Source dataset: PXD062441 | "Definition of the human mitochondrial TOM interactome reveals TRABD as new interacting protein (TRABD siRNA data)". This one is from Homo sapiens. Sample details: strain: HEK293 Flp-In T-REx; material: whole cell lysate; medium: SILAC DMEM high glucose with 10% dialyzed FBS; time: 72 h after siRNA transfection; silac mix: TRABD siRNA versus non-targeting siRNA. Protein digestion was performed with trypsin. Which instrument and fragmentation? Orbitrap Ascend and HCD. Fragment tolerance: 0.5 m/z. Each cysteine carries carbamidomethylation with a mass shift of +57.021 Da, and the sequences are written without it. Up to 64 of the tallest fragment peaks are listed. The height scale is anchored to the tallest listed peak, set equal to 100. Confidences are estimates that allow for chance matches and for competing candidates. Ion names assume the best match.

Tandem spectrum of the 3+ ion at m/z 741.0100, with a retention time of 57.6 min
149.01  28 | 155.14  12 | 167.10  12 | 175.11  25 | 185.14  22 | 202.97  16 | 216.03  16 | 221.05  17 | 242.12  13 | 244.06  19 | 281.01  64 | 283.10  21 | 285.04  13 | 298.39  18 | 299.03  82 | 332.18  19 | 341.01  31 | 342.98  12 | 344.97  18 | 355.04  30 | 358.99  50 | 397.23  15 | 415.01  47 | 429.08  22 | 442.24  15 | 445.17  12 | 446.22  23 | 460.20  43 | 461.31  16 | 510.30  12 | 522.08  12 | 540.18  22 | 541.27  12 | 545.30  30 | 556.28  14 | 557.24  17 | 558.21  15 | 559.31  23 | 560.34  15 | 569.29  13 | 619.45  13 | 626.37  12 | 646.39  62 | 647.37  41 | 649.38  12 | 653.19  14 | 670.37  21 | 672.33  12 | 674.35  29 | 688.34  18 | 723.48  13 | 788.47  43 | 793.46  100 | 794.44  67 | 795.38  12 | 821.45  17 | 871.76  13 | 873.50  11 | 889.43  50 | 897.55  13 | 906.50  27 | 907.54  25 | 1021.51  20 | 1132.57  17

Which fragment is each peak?
185.14 -> y1+ | 332.18 -> y2+ | 446.22 -> y3+ | 545.30 -> y4+ | 674.35 -> y5+ | 788.47 -> y6+ | 1132.57 -> y9+ | 460.20 -> b5+ | 557.24 -> b6+ | 442.24 -> b5-H2O+ | 175.11 -> a2+ | 167.10 -> y1-H2O+ or y2++ | 889.43 -> y7+ or b9+ | 461.31 -> b5+ 13C

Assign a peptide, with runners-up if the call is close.
AMLSGPGQFAENETNEVNFR[Label:13C(6)15N(4)] - 99%

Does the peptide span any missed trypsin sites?
Zero.

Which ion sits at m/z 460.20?
m/z 460.20 is assigned as b5+, that is, the first 5 residues (AMLSG), charge 1+.

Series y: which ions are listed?
y1, y2, y3, y4, y5, y6 and y9.